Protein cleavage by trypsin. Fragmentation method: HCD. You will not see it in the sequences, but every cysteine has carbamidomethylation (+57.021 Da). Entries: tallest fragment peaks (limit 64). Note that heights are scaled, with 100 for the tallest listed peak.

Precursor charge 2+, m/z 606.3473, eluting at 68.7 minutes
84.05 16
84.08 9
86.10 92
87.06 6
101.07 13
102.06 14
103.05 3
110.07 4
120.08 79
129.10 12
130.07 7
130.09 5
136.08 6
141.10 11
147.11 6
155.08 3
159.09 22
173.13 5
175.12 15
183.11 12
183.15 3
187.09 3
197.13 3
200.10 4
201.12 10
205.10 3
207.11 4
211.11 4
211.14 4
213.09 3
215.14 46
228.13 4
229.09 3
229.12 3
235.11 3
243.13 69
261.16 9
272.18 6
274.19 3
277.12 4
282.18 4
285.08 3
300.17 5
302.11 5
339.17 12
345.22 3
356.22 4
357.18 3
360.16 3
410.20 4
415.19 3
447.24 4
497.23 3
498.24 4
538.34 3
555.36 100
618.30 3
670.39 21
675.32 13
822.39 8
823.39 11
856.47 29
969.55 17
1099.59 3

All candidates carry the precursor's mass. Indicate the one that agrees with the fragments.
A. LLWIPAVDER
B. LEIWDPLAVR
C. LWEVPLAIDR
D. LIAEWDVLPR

Answer: B
b and y ions matched to peaks: 1 for A, 9 for B, 2 for C and 2 for D.

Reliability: 0.99
Fragment annotation: 84.05: Imm-E-H2O; 86.10: Imm-L/I; 102.06: Imm-E; 159.09: Imm-W; 175.12: y1; 183.15: internal PL-CO; 211.14: internal PL; 213.09: internal DP; 215.14: a2; 243.13: b2; 272.18: internal IW-CO; 274.19: y2; 282.18: internal PLA; 300.17: internal IW; 302.11: internal WD; 345.22: y3; 356.22: b3; 415.19: internal IWD; 538.34: y5-NH3; 555.36: y5; 670.39: y6; 856.47: y7; 969.55: y8
Likely co-fragmented peptide: EVQASFETVFGGNWNK, charge 3, m/z 604.96; its peaks: 147.11: y1; 229.12: b2; 261.16: y2; 357.18: b3; 447.24: y3; 618.30: y5; 675.32: y6; 822.39: y7